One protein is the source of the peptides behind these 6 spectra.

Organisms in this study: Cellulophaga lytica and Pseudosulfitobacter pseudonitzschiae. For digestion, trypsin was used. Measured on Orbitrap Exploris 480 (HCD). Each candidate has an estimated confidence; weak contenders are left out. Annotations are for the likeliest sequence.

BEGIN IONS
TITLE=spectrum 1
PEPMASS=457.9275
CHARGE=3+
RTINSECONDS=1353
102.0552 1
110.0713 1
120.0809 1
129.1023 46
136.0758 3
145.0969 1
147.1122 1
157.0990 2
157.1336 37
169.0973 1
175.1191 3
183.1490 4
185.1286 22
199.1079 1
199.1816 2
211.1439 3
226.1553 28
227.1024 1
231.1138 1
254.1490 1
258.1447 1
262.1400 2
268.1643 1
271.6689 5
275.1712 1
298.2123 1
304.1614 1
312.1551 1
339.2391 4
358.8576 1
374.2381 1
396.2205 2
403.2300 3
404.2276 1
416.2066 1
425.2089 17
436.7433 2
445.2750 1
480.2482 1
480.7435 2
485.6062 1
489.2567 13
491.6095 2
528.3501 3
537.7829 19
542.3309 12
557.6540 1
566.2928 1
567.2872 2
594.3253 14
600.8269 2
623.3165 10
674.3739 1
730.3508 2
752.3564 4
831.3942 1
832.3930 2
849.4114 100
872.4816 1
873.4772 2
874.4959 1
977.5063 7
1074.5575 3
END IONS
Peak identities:
mz,ion
849.4114,y7
157.1336,a2
226.1553,int PK
185.1286,b2
537.7829,y9^2
425.2089,y7^2
594.3253,y10^2
489.2567,y8^2
623.3165,y5
977.5063,y8
752.3564,y6
339.2391,int LPK
183.1490,int LP-28
211.1439,int LP
175.1191,y1
403.2300,y3
136.0758,imm Y
1074.5575,y9
480.7435,y8-17^2
831.3942,y7-18
298.2123,b3
358.8576,y9^3
199.1079,int PE-28
566.2928,y4
227.1024,int PE
480.2482,y8-18^2
416.2066,y7-18^2
304.1614,y2
102.0552,imm E
Match: ALLPKPEGYVER - secure, 99%

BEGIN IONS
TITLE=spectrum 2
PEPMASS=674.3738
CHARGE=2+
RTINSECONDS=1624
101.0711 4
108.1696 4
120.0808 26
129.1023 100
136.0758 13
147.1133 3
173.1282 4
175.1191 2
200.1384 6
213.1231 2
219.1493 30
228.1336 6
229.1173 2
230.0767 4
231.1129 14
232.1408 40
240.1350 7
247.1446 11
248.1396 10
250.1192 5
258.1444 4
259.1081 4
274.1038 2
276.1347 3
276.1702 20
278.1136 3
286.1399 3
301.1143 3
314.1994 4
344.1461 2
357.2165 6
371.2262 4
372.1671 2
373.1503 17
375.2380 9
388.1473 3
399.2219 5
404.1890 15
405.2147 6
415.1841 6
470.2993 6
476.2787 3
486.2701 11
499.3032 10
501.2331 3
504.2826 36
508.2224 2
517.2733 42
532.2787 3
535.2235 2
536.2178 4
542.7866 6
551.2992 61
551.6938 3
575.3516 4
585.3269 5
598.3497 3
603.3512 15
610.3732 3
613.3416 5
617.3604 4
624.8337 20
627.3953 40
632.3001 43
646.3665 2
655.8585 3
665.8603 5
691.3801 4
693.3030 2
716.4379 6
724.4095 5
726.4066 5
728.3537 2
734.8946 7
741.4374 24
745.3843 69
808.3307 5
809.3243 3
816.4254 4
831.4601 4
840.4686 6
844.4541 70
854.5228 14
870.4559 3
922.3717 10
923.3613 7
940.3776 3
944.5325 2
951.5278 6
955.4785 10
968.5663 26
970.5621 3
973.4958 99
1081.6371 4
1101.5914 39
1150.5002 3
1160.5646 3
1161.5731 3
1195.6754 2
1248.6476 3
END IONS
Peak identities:
mz,ion
973.4958,y9
844.4541,y8
745.3843,y7
551.2992,y10^2
632.3001,y6
517.2733,y5
232.1408,y2
1101.5914,y10
504.2826,b4
219.1493,a2
120.0808,imm F
624.8337,y11^2
276.1702,int FK
404.1890,y4
603.3512,b5
247.1446,b2
486.2701,b4-18
955.4785,y9-18
375.2380,b3
240.1350,int KE-18
405.2147,int FKE
716.4379,b6
357.2165,int KEV
470.2993,int KEVI
542.7866,y10-17^2
399.2219,int IDLG
665.8603,prec-17^2
575.3516,a5
230.0767,int GDG
831.4601,b7
258.1444,int KE
286.1399,int DLG
229.1173,int EV
175.1191,y1
728.3537,y7-17
Match: VFKEVIDLGDGR - probable, 90%
Likely co-fragmented peptide: QFNYSADNINLNPNIRK (3+, m/z 674.35): y1 147.1133, b2 276.1347, y5 627.3953, y6 741.4374, y7 854.5228, b8 940.3776, y8 968.5663

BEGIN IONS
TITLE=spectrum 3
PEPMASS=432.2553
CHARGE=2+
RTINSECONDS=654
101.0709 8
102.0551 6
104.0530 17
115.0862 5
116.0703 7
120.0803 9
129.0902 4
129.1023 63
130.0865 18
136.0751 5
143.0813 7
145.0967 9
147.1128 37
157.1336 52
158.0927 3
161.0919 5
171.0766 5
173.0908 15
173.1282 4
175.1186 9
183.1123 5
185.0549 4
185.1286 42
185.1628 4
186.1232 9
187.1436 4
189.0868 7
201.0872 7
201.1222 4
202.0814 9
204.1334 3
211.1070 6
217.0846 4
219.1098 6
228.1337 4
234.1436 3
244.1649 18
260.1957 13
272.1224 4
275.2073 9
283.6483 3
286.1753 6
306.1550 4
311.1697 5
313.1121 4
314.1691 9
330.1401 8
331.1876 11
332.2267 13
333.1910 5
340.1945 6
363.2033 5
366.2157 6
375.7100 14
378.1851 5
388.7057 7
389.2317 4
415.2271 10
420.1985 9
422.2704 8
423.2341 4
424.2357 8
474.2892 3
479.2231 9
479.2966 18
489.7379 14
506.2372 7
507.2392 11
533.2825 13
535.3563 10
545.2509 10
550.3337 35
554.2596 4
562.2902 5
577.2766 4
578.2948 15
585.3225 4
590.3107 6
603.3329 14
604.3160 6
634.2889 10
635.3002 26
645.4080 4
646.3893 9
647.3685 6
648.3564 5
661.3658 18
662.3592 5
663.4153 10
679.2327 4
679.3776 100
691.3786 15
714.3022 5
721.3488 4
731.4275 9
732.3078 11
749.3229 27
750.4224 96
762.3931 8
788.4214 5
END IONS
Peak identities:
mz,ion
679.3776,y6
750.4224,y7
129.1023,y1-18
157.1336,a2
185.1286,b2
147.1128,y1
550.3337,y5
661.3658,y6-18
479.2966,y4
130.0865,y1-17
173.0908,int AE-28
375.7100,y7^2
332.2267,y3
331.1876,y6-18^2
186.1232,int GK
275.2073,y2
314.1691,b3
120.0803,imm F
201.0872,int AE
102.0551,imm E
286.1753,a3
340.1945,y6^2
662.3592,y6-17
333.1910,int FGK
272.1224,int AEA
Match: LAEAFGKK - secure, 99%

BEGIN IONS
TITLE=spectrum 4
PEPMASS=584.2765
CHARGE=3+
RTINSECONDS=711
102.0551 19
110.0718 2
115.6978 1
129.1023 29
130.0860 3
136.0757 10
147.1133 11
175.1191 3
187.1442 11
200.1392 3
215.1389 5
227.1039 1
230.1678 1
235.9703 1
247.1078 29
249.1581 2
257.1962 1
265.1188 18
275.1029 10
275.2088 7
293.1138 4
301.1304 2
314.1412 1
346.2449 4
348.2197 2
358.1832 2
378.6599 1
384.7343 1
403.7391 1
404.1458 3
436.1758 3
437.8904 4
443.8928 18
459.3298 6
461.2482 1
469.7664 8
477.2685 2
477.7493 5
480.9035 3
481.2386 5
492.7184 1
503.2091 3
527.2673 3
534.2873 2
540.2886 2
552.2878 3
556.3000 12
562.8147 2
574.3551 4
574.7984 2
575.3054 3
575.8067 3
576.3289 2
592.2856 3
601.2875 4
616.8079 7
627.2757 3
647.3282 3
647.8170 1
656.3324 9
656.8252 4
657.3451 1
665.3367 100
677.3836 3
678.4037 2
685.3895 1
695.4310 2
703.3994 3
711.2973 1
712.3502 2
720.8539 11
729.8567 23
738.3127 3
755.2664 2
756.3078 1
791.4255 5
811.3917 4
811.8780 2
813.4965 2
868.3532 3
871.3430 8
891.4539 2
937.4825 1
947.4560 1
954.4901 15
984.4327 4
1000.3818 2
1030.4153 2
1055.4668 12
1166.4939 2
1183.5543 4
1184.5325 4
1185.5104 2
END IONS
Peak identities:
mz,ion
665.3367,y11^2
129.1023,y1-18
729.8567,y12^2
102.0551,a1
443.8928,y11^3
265.1188,a2
147.1133,y1
720.8539,y12-18^2
275.1029,b2-18
136.0757,imm Y
656.3324,y11-18^2
616.8079,y10^2
275.2088,y2
459.3298,y4
811.3917,y13^2
346.2449,y3
293.1138,b2
656.8252,y11-17^2
574.3551,y5
130.0860,y1-17
627.2757,int PERED
200.1392,int AK
552.2878,y9^2
703.3994,y6
404.1458,b3-18
1030.4153,b8-18
227.1039,int EP
685.3895,y6-18
257.1962,y2-18
230.1678,y4^2
Match: EYEPEREDEDLAKK - secure, 99%
Likely co-fragmented peptide: TLYNTVSDKK (2+, m/z 584.81): b2 215.1389, y4 477.2685, y6 677.3836, y7 791.4255, y8 954.4901

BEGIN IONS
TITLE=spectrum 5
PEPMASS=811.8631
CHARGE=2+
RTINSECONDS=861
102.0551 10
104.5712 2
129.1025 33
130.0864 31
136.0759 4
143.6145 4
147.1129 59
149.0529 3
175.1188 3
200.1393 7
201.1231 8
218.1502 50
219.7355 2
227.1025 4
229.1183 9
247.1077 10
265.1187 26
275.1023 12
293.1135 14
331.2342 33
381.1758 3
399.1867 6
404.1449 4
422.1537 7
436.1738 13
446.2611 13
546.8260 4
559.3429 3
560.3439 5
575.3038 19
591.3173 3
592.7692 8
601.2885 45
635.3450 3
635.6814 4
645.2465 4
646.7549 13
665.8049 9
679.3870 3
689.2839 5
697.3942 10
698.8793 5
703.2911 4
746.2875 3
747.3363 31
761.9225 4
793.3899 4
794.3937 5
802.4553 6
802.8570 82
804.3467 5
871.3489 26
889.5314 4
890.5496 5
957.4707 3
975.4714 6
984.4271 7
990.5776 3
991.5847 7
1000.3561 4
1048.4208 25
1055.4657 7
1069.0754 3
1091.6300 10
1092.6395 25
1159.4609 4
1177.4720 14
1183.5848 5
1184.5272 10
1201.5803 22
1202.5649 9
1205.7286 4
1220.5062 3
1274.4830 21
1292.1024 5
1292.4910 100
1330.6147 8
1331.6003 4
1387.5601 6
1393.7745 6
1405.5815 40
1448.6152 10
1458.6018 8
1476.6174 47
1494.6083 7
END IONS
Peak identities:
mz,ion
1292.4910,b10
802.8570,prec-18^2
147.1129,y1
218.1502,y2
1476.6174,b12
601.2885,y10^2
1405.5815,b11
129.1025,y1-18
331.2342,y3
130.0864,y1-17
747.3363,y12^2
265.1187,a2
1048.4208,b8
1201.5803,y10
1274.4830,b10-18
575.3038,y5
293.1135,b2
1177.4720,b9
446.2611,y4
646.7549,b10^2
275.1023,b2-18
1448.6152,a12
102.0551,a1
665.8049,y11^2
229.1183,int DL
592.7692,y10-17^2
1330.6147,y11
1458.6018,b12-18
201.1231,y2-17
422.1537,b3
200.1393,y2-18
975.4714,y8
1387.5601,b11-18
804.3467,b6
404.1449,b3-18
703.2911,b11^2
227.1025,int EP
1159.4609,b9-18
136.0759,imm Y
957.4707,y8-18
Match: EYEPEREDEDLAK - secure, 99%

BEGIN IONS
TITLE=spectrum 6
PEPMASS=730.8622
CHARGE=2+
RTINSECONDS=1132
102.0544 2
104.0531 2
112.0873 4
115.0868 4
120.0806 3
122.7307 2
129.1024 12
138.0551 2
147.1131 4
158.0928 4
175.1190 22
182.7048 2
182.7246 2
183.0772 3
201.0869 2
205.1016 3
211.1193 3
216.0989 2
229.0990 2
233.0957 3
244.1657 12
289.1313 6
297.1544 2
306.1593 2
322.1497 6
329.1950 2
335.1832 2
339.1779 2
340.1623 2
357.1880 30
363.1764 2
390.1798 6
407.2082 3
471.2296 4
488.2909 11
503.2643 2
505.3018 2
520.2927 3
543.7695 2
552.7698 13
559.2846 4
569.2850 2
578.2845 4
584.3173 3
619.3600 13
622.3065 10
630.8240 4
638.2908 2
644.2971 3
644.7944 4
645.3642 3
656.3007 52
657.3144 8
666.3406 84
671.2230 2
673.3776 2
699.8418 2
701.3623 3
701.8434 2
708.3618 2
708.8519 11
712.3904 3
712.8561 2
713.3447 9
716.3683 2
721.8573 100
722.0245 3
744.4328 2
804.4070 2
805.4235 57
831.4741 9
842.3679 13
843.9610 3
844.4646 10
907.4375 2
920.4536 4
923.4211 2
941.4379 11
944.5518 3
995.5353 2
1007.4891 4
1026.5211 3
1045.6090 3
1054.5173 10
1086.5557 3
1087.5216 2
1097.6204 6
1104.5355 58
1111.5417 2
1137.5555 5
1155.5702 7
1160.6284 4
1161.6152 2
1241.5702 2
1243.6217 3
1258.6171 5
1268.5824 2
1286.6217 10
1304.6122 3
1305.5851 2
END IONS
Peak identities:
mz,ion
721.8573,prec-18^2
666.3406,y12^2
1104.5355,y10
805.4235,y7
656.3007,b6
357.1880,b3
175.1190,y1
552.7698,y10^2
842.3679,b8
619.3600,y5
941.4379,b9
1054.5173,b10
622.3065,y11-17^2
1155.5702,b11
390.1798,y3-17
289.1313,y2-17
1137.5555,b11-18
630.8240,y11^2
112.0873,imm R-17
1007.4891,y9
578.2845,b11^2
158.0928,y1-17
920.4536,y8
520.2927,y4
233.0957,int TM
407.2082,y3
1026.5211,a10
205.1016,int TM-28
183.0772,b2-18
1243.6217,y11-17
543.7695,y10-18^2
104.0531,imm M
306.1593,y2
638.2908,b6-18
340.1623,b3-17
503.2643,y4-17
1087.5216,y10-17
201.0869,b2
329.1950,a3
923.4211,b9-18
339.1779,b3-18
1268.5824,b12-18
569.2850,b11-18^2
102.0544,a1
Match: EARPSDGEVLTMR - secure, 99%

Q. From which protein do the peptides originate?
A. Polyribonucleotide nucleotidyltransferase (pnp, F0RB86, Cellulophaga lytica).

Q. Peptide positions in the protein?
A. VFKEVIDLGDGR (5-16), EARPSDGEVLTMR (82-94), LAEAFGKK (223-230), EYEPEREDEDLAK (234-246), EYEPEREDEDLAKK (234-247), ALLPKPEGYVER (702-713).

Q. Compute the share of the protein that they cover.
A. They account for 59 of the protein's 747 residues (8%).